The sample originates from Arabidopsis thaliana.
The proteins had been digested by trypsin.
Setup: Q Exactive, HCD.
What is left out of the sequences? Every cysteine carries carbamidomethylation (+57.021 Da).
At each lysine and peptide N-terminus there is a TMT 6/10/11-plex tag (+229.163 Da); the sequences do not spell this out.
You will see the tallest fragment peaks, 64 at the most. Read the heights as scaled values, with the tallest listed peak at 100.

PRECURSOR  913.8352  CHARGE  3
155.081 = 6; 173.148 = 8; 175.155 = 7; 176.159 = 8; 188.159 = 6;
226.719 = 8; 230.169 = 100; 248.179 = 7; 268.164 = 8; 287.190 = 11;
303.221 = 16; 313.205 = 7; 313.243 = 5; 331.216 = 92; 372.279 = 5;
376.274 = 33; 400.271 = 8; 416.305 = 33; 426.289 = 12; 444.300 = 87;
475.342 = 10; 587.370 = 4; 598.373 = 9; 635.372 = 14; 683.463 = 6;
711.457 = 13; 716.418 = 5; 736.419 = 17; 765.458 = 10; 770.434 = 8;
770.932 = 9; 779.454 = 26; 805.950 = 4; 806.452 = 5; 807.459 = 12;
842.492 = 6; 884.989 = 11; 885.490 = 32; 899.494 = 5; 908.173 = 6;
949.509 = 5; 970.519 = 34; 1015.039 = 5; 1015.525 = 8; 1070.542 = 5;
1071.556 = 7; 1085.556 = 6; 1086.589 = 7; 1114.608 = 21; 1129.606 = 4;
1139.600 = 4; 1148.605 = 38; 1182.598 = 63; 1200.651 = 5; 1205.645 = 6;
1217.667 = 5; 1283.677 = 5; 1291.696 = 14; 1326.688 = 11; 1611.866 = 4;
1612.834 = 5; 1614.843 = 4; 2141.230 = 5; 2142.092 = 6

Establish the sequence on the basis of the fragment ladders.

With m/z 913.8352 and charge 3+, the precursor has a neutral mass of 2738.484 Da.

Take water plus a proton (19.018) as the start and read the y series from the C-terminus:
y1 376.274: +357.256 = K(+229.16)
y2 475.342: +99.068 = V
y3 635.372: +160.030 = C(+57.02)
y4 736.419: +101.047 = T
y5 807.459: +71.040 = A
y6 970.519: +163.060 = Y
y7 1085.556: +115.037 = D
y8 1182.598: +97.042 = P
Going from the last y ion to the whole peptide (MH+): 1556.89 = residues not identified by this step

Take a proton (1.007) as the start and read the b series from the N-terminus:
b1 331.216: +330.209 = T with the terminal +229.16
b2 444.300: +113.084 = L/I
b4 598.373: +154.073 = possibly G + P
b5 711.457: +113.084 = L/I
b6 842.492: +131.035 = M
b? 1129.606: +287.114 = possibly T + W
b? 1200.651: +71.045 = A

From b 1200.651, y 1182.598 and the neutral mass: 357.25 = K(+229.16)

Reading, N- to C-terminus: TL[154.073 Da]LM[287.114 Da]AKPDYATCVK (unresolved stretches are given as masses). L = Leu or Ile.

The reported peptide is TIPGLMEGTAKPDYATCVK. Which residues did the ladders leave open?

The gap of 154.073 is PG, calculated 154.074.
The gap of 287.114 is EGT, calculated 287.112.
Its calculated mass is 2738.496 Da, and the precursor gives 2738.484.

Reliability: 0.99
Ions assigned:
- y1, 376.274
- y2, 475.342
- y3, 635.372
- y4, 736.419
- y5, 807.459
- y6, 970.519
- y7, 1085.556
- y8, 1182.598
- y9++, 770.434
- y10++, 805.950
- y12++, 884.989
- y13++, 949.509
- y15++, 1071.556
- y17++, 1148.605
- b1, 331.216
- b2, 444.300
- b4, 598.373
- b5, 711.457
- b6, 842.492
- b9, 1129.606
- b10, 1200.651
- b11++, 779.454
- b13++, 885.490
- y17-H2O++, 1139.600
- b2-H2O, 426.289
- b11-NH3++, 770.932
- a1, 303.221
- a2, 416.305
- a5, 683.463
- internal PG, 155.081
- internal IPG, 268.164
- internal GTAK, 587.370
- whole tag, 230.169
- y10++ M+1, 806.452